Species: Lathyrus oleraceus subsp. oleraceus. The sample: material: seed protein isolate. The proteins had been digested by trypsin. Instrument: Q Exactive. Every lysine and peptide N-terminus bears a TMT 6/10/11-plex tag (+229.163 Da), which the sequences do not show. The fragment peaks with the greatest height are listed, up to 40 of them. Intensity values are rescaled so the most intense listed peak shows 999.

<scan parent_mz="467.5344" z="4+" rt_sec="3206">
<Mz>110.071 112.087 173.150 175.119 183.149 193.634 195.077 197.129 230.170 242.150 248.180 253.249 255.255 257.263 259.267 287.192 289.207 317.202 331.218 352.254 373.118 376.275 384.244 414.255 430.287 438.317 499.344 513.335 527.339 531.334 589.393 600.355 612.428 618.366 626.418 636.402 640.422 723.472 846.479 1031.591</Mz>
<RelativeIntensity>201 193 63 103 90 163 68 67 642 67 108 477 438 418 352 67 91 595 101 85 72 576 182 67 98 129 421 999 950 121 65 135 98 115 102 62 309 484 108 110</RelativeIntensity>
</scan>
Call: SPLLLQM(ox)NPIHK picked at isotope +2
Estimated confidence: 0.98
Modified residues: oxidation on M7 | Formula: C79[13C]8H147N19[15N]2O21S | Calculated monoisotopic mass: 1864.1010 Da | Share of listed intensity explained: 58% | Bond coverage: 8 of 11 | Residues the ladder does not order: L5-N8
Fragment annotation: y(2) (513.335), b(3) (527.339), tag ion (230.170), b(1) (317.202), y(1) (376.275), y(4) (723.472), a(3) (499.344), b(4) (640.422), imm H (110.071), y(3) (626.418), a(4) (612.428), a(1) (289.207), internal-LQ (242.150), b(2) (414.255)